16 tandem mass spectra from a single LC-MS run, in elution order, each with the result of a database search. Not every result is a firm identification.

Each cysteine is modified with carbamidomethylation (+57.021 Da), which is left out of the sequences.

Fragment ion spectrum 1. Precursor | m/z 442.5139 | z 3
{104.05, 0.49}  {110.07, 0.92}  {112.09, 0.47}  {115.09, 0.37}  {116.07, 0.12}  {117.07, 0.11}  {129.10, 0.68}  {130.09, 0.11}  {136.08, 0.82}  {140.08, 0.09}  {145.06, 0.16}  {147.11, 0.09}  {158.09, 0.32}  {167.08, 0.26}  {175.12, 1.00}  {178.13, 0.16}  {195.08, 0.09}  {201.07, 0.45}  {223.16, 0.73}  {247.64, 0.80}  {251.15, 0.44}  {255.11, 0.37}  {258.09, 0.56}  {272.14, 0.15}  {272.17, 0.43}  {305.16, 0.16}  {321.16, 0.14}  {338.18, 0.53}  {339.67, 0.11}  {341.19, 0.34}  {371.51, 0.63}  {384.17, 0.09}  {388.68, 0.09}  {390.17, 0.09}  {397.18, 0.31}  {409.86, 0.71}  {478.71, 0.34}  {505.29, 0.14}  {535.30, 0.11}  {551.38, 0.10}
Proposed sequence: DRYDS[Phospho]DRYR
Confidence: confident, 99%
Could also be: nothing close
Formula: C51H77N18O22P | Protein match: Eukaryotic translation initiation factor 4B (EIF4B, P23588) | Protein positions: 226-234 | Precursor neutral mass: 1324.520 Da
Fragment assignments: 175.12 y1; 136.08 imm. Y; 247.64 y3^2+; 409.86 precursor-H3PO4^3+; 338.18 y2; 112.09 imm. R-NH3; 255.11 b2-NH3; 478.71 y7-H3PO4^2+; 158.09 y1-NH3; 397.18 y6-H3PO4^2+; 305.16 y4^2+; 272.14 b2; 321.16 y2-NH3; 339.67 y5-H3PO4^2+

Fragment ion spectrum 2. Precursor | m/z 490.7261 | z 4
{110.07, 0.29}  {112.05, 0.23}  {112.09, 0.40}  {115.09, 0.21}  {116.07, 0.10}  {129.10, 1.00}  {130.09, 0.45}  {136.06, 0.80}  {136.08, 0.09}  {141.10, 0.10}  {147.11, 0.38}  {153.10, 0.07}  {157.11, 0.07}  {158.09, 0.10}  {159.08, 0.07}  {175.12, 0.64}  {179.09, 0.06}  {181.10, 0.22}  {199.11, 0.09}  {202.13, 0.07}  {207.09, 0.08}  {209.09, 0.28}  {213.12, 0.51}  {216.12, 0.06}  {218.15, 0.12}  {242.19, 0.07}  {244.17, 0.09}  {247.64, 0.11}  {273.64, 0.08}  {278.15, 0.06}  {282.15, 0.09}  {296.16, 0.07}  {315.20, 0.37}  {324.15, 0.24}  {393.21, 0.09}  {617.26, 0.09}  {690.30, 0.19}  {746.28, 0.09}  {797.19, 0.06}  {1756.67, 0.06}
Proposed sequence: KLS[Phospho]HDAESEREDPAPAK
Confidence: probable, 85%
Could also be: nothing close
Formula: C78H127N24O33P | Protein match: Ras-responsive element-binding protein 1 (RREB1, Q92766) | Protein positions: 173-189 | Precursor neutral mass: 1958.875 Da
Fragment assignments: 129.10 y1-H2O; 130.09 y1-NH3; 112.09 imm. R-NH3; 147.11 y1; 315.20 y3; 110.07 imm. H; 690.30 b12-H3PO4^2+; 218.15 y2; 282.15 b5-H3PO4^2+; 242.19 b2

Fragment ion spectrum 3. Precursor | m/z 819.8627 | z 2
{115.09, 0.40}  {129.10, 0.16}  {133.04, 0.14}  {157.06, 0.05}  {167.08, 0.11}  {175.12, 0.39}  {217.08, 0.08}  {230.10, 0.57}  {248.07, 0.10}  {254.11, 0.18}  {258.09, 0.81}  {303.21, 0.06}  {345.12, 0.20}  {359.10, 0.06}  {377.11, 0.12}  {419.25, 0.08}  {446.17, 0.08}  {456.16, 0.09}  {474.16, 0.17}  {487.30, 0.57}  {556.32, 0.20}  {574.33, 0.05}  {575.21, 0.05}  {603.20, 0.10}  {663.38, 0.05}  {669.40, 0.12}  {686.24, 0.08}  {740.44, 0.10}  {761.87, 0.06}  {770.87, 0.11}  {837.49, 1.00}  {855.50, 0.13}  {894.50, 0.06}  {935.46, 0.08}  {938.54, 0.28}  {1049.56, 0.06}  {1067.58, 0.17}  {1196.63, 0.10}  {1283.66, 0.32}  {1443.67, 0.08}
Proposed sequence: PCSEETPAIS[Phospho]PSKR
Confidence: confident, 99%
Could also be: nothing close
Formula: C64H108N19O27PS | Protein match: Isoform 2 of Deoxyuridine 5'-triphosphate nucleotidohydrolase, mitochondrial (DUT, P33316-2) | Protein positions: 2-15 | Precursor neutral mass: 1637.711 Da
Fragment assignments: 837.49 y8-H3PO4; 258.09 b2; 230.10 a2; 487.30 y4; 175.12 y1; 1283.66 y12-H3PO4; 938.54 y9-H3PO4; 556.32 y5-H3PO4; 345.12 b3; 474.16 b4; 1067.58 y10-H3PO4; 133.04 imm. C(cam); 669.40 y6-H3PO4; 377.11 int(CSE); 770.87 precursor-H3PO4^2+; 248.07 int(CS); 740.44 y7-H3PO4; 603.20 b5; 1196.63 y11-H3PO4; 456.16 b4-H2O; 446.17 a4; 1443.67 y13-H3PO4; 935.46 y8; 419.25 y8-H3PO4^2+; 217.08 int(SE); 686.24 b6-H2O; 303.21 y2; 359.10 int(CSE-H2O); 575.21 a5

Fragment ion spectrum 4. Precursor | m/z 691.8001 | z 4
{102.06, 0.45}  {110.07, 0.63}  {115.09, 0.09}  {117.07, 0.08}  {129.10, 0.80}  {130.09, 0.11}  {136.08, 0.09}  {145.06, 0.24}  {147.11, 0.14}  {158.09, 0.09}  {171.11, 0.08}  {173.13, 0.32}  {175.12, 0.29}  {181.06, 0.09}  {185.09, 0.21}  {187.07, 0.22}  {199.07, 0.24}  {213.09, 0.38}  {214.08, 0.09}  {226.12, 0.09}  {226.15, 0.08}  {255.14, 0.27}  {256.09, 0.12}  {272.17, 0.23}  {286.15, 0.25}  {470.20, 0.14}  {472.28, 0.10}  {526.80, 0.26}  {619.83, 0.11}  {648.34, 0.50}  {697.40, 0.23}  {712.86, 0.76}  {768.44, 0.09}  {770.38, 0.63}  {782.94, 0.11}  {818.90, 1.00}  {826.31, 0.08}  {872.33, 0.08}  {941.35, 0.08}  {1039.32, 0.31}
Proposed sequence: RES[Phospho]DESGESAPDEGGEGARAPQSIPR
Confidence: probable, 90%
Could also be: RESDES[Phospho]GESAPDEGGEGARAPQSIPR (unlikely, 10%)
Formula: C106H171N36O49P | Protein match: Autophagy-related protein 9A (ATG9A, Q7Z3C6) | Protein positions: 733-758 | Precursor neutral mass: 2763.171 Da
Fragment assignments (best match): 818.90 y16^2+; 712.86 y14^2+; 770.38 y15^2+; 648.34 y13^2+; 102.06 imm. E; 213.09 int(PD); 1039.32 b9-H2O; 175.12 y1; 255.14 y2-NH3; 526.80 y10^2+; 286.15 b2; 145.06 int(SG); 272.17 y2; 697.40 y6; 187.07 int(GE); 185.09 int(PD-CO); 470.20 b4-H3PO4; 619.83 y12^2+; 472.28 y4; 158.09 y1-NH3; 226.12 int(PQ); 768.44 y7; 117.07 int(SG-CO); 872.33 b8-H3PO4

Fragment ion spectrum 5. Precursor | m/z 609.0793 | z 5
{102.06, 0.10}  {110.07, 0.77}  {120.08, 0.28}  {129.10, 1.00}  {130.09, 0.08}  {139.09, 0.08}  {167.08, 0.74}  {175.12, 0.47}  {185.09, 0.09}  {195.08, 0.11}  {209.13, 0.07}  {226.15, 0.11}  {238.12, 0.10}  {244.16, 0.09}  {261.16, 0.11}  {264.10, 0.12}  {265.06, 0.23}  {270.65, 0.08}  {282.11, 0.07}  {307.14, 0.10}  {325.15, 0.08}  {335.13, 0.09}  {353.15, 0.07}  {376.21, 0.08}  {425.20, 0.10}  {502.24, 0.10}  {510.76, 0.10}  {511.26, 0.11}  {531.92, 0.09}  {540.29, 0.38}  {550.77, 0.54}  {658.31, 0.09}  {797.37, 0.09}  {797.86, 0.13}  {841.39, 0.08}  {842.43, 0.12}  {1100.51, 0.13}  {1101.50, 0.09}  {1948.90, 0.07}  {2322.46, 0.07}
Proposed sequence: KQGEQSLAPS[Phospho]PSASPVCHPPGHGDHLDR
Confidence: possible, 45%
Could also be: KQGEQSLAPSPSAS[Phospho]PVCHPPGHGDHLDR (possible, 40%); KQGEQSLAPSPS[Phospho]ASPVCHPPGHGDHLDR (unlikely, 5%)
Protein match: Serine/threonine-protein kinase 11-interacting protein (STK11IP, Q8N1F8) | Protein positions: 730-757 | Precursor neutral mass: 3040.360 Da
Fragment assignments (best match): 110.07 imm. H; 167.08 int(PS-H2O); 550.77 y10^2+; 175.12 y1; 540.29 y4; 120.08 b2-H2O^2+; 265.06 int(PS[Phospho]); 1100.51 y10; 842.43 b8; 238.12 y6^3+; 425.20 y7^2+; 502.24 y9^2+; 102.06 imm. E; 531.92 y14^3+; 185.09 int(PS); 658.31 b6; 797.37 y14^2+; 270.65 y4^2+

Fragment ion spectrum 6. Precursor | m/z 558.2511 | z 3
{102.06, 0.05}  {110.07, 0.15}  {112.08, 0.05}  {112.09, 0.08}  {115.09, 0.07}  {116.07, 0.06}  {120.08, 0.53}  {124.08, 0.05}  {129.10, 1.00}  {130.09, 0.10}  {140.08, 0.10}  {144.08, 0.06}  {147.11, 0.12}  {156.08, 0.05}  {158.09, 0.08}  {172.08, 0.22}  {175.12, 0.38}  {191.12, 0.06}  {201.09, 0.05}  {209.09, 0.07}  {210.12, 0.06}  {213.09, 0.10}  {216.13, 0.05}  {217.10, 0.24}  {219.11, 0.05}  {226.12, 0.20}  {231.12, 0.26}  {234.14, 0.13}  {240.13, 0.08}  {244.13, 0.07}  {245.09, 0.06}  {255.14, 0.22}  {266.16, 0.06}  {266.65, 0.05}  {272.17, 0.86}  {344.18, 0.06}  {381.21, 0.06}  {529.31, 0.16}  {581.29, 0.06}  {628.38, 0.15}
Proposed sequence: KHPDSS[Phospho]VNFAEFSK
Confidence: possible, 45%
Could also be: KHPDS[Phospho]SVNFAEFSK (unlikely, 35%); KHPDAS[Phospho]VNFSEFSK (unlikely, 10%)
Precursor neutral mass: 1671.731 Da
Fragment assignments (best match): 129.10 y1-H2O; 120.08 imm. F; 110.07 imm. H; 234.14 y2; 147.11 y1; 130.09 y1-NH3; 381.21 y3; 266.16 b2; 581.29 y5; 102.06 imm. E; 216.13 y2-H2O

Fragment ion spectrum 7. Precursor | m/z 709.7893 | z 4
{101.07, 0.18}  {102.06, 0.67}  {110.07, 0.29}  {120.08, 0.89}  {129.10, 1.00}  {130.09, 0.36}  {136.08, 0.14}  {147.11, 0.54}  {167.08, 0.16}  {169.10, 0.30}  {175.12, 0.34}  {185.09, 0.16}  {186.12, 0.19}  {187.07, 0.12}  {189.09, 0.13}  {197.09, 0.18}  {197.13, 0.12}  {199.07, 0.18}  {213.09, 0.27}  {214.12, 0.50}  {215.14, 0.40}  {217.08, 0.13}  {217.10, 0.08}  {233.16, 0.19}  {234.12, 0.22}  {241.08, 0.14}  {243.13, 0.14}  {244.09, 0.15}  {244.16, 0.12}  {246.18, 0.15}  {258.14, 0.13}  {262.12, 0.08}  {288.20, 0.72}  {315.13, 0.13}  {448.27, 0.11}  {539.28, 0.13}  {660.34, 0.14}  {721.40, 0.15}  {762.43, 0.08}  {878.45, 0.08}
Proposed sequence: VNFSEEGETEEDDQDS[Phospho]SHSSVTTVK
Confidence: unlikely, 20%
Could also be: VNFSEEGETEEDDQDSS[Phospho]HSSVTTVK (unlikely, 15%); VNFS[Phospho]EEGETEEDDQDSSHSSVTTVK (unlikely, 15%); VNFSEEGET[Phospho]EEDDQDSSHSSVTTVK (unlikely, 5%)
Precursor neutral mass: 2835.128 Da
Fragment assignments (best match): 129.10 y1-H2O; 120.08 imm. F; 102.06 imm. E; 147.11 y1; 214.12 b2; 130.09 y1-NH3; 110.07 imm. H; 186.12 a2; 101.07 imm. Q; 197.09 b2-NH3; 721.40 y7; 246.18 y2; 448.27 y4

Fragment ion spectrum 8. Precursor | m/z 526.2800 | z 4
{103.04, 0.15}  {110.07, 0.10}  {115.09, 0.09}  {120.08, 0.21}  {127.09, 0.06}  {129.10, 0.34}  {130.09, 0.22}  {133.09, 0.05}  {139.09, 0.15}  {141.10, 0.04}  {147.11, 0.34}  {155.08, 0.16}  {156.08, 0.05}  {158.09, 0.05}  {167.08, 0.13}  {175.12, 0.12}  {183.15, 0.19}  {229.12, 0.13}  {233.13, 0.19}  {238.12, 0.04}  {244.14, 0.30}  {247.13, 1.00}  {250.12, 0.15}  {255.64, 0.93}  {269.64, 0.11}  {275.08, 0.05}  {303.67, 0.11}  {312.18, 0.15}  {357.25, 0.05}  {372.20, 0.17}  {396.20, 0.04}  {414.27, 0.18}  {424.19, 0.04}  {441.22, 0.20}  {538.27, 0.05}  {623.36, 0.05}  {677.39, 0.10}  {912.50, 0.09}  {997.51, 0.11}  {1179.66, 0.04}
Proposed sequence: RSQS[Phospho]PINCIRPSVLGPLK
Confidence: probable, 90%
Could also be: nothing close
Formula: C87H153N28O28PS | Protein match: PPP2R1A-PPP2R2A-interacting phosphatase regulator 1 (PABIR1, Q96E09) | Protein positions: 186-203 | Precursor neutral mass: 2101.091 Da
Fragment assignments: 129.10 y1-H2O; 147.11 y1; 244.14 b2; 130.09 y1-NH3; 441.22 b4-H3PO4; 414.27 y4; 372.20 b3; 269.64 b5-H3PO4^2+; 677.39 y12^2+; 357.25 y3; 538.27 b5-H3PO4

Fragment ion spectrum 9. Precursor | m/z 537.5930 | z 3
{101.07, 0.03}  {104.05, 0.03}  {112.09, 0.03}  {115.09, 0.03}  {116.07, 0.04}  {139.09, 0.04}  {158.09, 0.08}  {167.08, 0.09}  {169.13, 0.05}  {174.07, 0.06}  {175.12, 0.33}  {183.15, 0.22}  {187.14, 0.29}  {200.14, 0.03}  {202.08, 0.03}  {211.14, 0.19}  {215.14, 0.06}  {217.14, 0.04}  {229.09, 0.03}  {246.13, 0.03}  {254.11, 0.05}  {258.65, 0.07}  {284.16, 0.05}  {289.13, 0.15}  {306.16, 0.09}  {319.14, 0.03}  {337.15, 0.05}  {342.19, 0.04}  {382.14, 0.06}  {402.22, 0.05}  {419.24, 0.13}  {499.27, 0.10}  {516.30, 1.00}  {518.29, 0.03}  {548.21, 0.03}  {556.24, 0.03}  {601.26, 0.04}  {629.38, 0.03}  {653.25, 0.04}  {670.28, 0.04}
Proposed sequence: TIS[Phospho]PSTSNNIPLMR
Confidence: probable, 95%
Could also be: nothing close
Formula: C64H112N19O25PS | Precursor neutral mass: 1609.757 Da
Fragment assignments: 516.30 y4; 175.12 y1; 187.14 a2; 183.15 int(IP-CO); 211.14 int(IP); 289.13 y2-NH3; 419.24 y3; 499.27 y4-NH3; 306.16 y2; 158.09 y1-NH3; 258.65 y4^2+; 382.14 b3; 215.14 b2; 402.22 y3-NH3; 284.16 b3-H3PO4; 601.26 int(PSTSNN); 342.19 int(PLM); 229.09 int(NN); 112.09 imm. R-NH3; 104.05 imm. M; 629.38 y5; 548.21 b5-H2O; 202.08 int(SN)

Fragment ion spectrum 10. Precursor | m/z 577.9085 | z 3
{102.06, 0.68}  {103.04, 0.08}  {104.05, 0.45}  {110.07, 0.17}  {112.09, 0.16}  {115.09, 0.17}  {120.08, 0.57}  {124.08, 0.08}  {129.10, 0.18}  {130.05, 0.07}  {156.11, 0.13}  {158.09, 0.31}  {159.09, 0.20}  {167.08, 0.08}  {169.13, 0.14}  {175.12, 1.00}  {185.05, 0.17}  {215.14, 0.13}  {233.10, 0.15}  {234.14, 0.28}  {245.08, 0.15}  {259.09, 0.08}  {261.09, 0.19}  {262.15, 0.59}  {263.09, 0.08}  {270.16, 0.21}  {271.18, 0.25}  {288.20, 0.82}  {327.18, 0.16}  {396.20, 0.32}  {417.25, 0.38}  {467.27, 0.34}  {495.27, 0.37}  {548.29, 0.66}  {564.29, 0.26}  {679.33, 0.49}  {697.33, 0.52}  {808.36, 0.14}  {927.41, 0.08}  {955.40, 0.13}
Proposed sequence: [Acetyl]-ARGS[Phospho]VSDEEMMELR
Confidence: probable, 95%
Could also be: nothing close
Formula: C65H111N20O29PS2 | Protein match: Plastin-2 (LCP1, P13796) | Protein positions: 2-15 | Precursor neutral mass: 1730.704 Da
Fragment assignments: 175.12 y1; 288.20 y2; 102.06 imm. E; 548.29 y4; 697.33 b7-H3PO4; 679.33 y5; 104.05 imm. M; 417.25 y3; 495.27 b5-H3PO4; 396.20 b4-H3PO4; 158.09 y1-NH3; 271.18 y2-NH3; 270.16 b2; 261.09 int(EM); 112.09 imm. R-NH3; 327.18 b3; 233.10 int(EM-CO); 245.08 int(DE); 808.36 y6; 955.40 b9-H3PO4; 259.09 int(EE); 263.09 int(MM)

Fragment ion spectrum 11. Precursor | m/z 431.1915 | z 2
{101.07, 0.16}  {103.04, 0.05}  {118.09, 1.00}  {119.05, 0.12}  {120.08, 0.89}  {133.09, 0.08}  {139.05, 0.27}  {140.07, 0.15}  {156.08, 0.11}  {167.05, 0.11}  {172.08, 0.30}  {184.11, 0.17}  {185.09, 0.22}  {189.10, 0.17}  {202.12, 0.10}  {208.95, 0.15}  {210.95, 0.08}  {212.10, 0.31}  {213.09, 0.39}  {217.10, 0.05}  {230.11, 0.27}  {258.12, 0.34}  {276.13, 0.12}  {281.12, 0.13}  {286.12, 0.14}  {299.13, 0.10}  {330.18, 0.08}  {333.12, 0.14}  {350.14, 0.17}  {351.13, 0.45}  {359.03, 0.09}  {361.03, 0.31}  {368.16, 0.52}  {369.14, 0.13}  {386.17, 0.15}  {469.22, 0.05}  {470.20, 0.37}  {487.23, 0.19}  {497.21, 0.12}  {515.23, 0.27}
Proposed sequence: QTSS[Phospho]FLV
Confidence: likely, 70%
Could also be: QTS[Phospho]SFLV (unlikely, 25%)
Protein match: Junctional adhesion molecule A (F11R, Q9Y624) | Protein positions: 293-299 | Precursor neutral mass: 860.368 Da
Fragment assignments (best match): 118.09 y1; 120.08 imm. F; 213.09 b2-NH3; 212.10 b2-H2O; 230.11 b2; 101.07 a1; 386.17 b4-H3PO4; 299.13 b3-H2O; 202.12 a2

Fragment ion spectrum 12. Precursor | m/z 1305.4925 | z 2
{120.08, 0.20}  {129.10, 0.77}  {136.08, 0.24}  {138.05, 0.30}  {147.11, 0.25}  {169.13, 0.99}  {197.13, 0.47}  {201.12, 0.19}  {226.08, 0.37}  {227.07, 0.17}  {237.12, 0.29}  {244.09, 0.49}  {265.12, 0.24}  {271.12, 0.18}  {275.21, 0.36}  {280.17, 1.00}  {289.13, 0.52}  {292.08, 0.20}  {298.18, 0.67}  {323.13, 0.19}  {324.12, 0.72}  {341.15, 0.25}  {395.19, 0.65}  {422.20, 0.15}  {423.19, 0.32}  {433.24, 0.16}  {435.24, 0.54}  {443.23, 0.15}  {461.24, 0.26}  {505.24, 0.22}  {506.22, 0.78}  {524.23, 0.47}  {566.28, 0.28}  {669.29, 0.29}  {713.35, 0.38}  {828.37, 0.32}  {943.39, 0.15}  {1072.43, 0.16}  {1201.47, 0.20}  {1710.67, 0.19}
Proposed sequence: QDPVTY[Phospho]ISET[Phospho]DEEDDFMCKK
Confidence: unlikely, 35%
Could also be: QDPVTY[Phospho]IS[Phospho]ETDEEDDFMCKK (unlikely, 35%); QDPVTYIS[Phospho]ET[Phospho]DEEDDFMCKK (unlikely, 20%)
Protein match: Replication factor C subunit 1 (RFC1, P35251) | Protein positions: 101-120 | Precursor neutral mass: 2608.970 Da
Fragment assignments (best match): 280.17 int(PVT-H2O); 169.13 int(PV-CO); 129.10 y1-H2O; 324.12 b3-NH3; 298.18 int(PVT); 435.24 y3; 289.13 int(CK); 244.09 b2; 197.13 int(PV); 524.23 b5-NH3; 713.35 y5; 226.08 b2-H2O; 275.21 y2; 423.19 b4-NH3; 828.37 y6; 566.28 y4; 341.15 b3; 147.11 y1; 136.08 imm. Y; 1201.47 y9; 292.08 int(MC); 120.08 imm. F; 201.12 int(VT); 323.13 b3-H2O; 227.07 b2-NH3; 1072.43 y8; 943.39 y7; 422.20 b4-H2O

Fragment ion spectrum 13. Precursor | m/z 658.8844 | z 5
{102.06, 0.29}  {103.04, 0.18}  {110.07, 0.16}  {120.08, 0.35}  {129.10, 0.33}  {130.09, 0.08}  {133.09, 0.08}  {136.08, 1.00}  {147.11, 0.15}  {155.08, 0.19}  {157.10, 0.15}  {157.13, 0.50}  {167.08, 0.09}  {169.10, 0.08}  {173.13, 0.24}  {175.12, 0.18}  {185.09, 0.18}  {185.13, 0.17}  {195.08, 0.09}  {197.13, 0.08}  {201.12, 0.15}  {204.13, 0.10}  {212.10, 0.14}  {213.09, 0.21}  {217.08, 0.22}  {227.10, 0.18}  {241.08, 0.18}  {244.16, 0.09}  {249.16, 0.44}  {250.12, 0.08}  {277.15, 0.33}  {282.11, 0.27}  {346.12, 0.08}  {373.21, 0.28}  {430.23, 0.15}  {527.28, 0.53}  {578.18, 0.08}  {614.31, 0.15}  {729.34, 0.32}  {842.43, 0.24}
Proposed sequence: ALSEEMADTLEEGSASPTS[Phospho]PDYSLDSPGPEK
Confidence: unlikely, 25%
Could also be: ALSEEMADTLEEGSAS[Phospho]PTSPDYSLDSPGPEK (unlikely, 25%); ALS[Phospho]EEMADTLEEGSASPTSPDYSLDSPGPEK (unlikely, 10%); ALSEEMADTLEEGSASPTSPDY[Phospho]SLDSPGPEK (unlikely, 10%)
Precursor neutral mass: 3289.386 Da
Fragment assignments (best match): 136.08 imm. Y; 527.28 y5; 157.13 a2; 129.10 y1-H2O; 729.34 y7; 102.06 imm. E; 373.21 y3; 842.43 y8; 173.13 int(LS-CO); 217.08 int(SE); 213.09 int(PD); 155.08 int(PG); 227.10 int(PE); 185.09 int(SP); 185.13 b2; 614.31 y6; 430.23 y4; 201.12 int(LS); 147.11 y1; 157.10 int(SP-CO); 167.08 int(SP-H2O); 244.16 a3; 346.12 int(SEE); 578.18 int(PTS[Phospho]PD); 130.09 y1-NH3

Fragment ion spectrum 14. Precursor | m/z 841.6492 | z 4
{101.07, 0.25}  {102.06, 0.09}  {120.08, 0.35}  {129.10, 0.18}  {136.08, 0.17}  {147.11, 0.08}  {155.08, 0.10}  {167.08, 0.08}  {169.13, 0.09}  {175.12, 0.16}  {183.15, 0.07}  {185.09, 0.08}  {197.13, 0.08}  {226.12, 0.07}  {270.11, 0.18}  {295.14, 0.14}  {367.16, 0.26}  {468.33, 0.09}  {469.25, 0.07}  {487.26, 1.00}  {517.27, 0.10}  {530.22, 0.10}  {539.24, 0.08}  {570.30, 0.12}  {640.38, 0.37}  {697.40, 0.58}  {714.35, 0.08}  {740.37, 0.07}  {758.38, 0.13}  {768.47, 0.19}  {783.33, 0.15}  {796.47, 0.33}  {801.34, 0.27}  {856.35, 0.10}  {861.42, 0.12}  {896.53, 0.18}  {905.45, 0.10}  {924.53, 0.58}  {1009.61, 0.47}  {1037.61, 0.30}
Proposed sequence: RVVLGDGVQLPPGDYSTT[Phospho]PGGTLFSTT[Phospho]PGGTR
Confidence: unlikely, 30%
Could also be: RVVLGDGVQLPPGDYS[Phospho]TTPGGTLFSTT[Phospho]PGGTR (unlikely, 15%); RVVLGDGVQLPPGDYSTTPGGT[Phospho]LFSTT[Phospho]PGGTR (unlikely, 15%); RVVLGDGVQLPPGDY[Phospho]STTPGGTLFSTT[Phospho]PGGTR (unlikely, 10%)
Precursor neutral mass: 3362.568 Da
Fragment assignments (best match): 487.26 y5; 924.53 b9; 697.40 b7; 1009.61 a10; 640.38 b6; 120.08 b2-NH3^2+; 796.47 b8; 1037.61 b10; 367.16 int(PPGD); 101.07 imm. Q; 768.47 a8; 270.11 int(PGD); 896.53 a9; 136.08 imm. Y; 175.12 y1; 758.38 y8-H3PO4; 570.30 y6-H3PO4; 155.08 int(PG); 856.35 y8; 905.45 y9-H3PO4; 530.22 int(PPGDY); 468.33 b4; 469.25 y5-H2O

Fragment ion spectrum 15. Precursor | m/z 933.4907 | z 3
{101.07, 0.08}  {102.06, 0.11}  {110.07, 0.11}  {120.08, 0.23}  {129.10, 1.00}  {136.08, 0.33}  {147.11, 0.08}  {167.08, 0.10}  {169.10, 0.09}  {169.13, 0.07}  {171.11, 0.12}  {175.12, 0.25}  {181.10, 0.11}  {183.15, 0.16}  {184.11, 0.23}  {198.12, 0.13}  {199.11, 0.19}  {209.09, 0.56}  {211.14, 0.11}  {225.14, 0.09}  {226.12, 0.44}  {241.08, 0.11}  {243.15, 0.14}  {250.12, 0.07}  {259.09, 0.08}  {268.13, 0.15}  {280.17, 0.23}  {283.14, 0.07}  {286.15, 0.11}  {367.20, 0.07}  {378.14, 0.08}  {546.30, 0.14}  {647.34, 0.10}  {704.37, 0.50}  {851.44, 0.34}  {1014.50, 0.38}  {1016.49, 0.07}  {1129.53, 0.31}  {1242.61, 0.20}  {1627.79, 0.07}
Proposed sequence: NKPLS[Phospho]PIKLTPTSVLDYFGTGSVQR
Confidence: possible, 50%
Could also be: NKPLSPIKLT[Phospho]PTSVLDYFGTGSVQR (unlikely, 25%); NKPLSPIKLTPTS[Phospho]VLDYFGTGSVQR (unlikely, 5%); NKPLSPIKLTPT[Phospho]SVLDYFGTGSVQR (unlikely, 5%)
Protein match: Replication factor C subunit 1 (RFC1, P35251) | Protein positions: 152-176 | Precursor neutral mass: 2797.450 Da
Fragment assignments (best match): 704.37 y7; 226.12 b2-NH3; 1014.50 y9; 851.44 y8; 136.08 imm. Y; 1129.53 y10; 175.12 y1; 120.08 imm. F; 1242.61 y11; 199.11 int(TP); 183.15 int(PL-CO); 546.30 y5; 243.15 b2; 171.11 int(TP-CO); 181.10 int(TP-H2O); 286.15 y2-NH3; 211.14 int(PL); 647.34 y6; 225.14 b2-H2O; 101.07 imm. Q; 378.14 int(PLS[Phospho])

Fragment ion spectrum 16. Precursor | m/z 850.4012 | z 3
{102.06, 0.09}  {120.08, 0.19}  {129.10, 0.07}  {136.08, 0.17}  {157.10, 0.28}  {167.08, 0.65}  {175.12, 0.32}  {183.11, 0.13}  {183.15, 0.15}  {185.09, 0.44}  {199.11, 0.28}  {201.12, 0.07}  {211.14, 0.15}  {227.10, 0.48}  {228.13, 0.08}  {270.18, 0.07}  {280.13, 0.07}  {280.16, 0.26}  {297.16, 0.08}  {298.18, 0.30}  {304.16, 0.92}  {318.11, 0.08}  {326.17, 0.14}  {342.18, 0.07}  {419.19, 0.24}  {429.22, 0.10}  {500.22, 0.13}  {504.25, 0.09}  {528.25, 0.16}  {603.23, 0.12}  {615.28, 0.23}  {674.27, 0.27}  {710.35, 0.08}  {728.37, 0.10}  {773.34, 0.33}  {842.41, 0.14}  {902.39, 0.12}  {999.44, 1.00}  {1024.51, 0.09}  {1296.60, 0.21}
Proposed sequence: SPIMADLNLSLPSIPEVAS[Phospho]DDER
Confidence: confident, 99%
Could also be: nothing close
Formula: C105H174N27O42PS | Protein match: Rab11 family-interacting protein 1 (RAB11FIP1, Q6WKZ4) | Protein positions: 949-971 | Precursor neutral mass: 2548.182 Da
Fragment assignments: 999.44 y9-H3PO4; 304.16 y2; 167.08 b2-H2O; 227.10 int(PE); 185.09 b2; 773.34 y7-H3PO4; 175.12 y1; 298.18 b3; 157.10 a2; 199.11 int(PE-CO); 674.27 y6-H3PO4; 280.16 b3-H2O; 419.19 y3; 615.28 b6; 1296.60 y12-H3PO4; 528.25 int(PIMAD); 183.15 int(PI-CO); 211.14 int(PI); 326.17 int(PEV); 842.41 b8; 500.22 y9-H3PO4^2+; 183.11 int(LS-H2O); 902.39 y8-H3PO4; 603.23 y5-H3PO4; 728.37 b7; 429.22 b4; 1024.51 b10-H2O; 102.06 imm. E; 228.13 int(LN); 318.11 int(MAD); 710.35 b7-H2O; 201.12 int(LS); 342.18 int(PIM); 270.18 a3

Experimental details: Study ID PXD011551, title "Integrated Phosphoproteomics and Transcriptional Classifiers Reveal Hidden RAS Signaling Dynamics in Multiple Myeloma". The sample derives from Homo sapiens. Cells lysed in guanidine HCl, trypsin digested, desalted on C18, phosphopeptides enriched by Fe3+-IMAC; nanoLC 3.5 h gradient on C18, Q Exactive Plus, data-dependent HCD, label-free. Proteolysis was carried out with trypsin. Spectra were recorded on Q Exactive Plus using HCD fragmentation.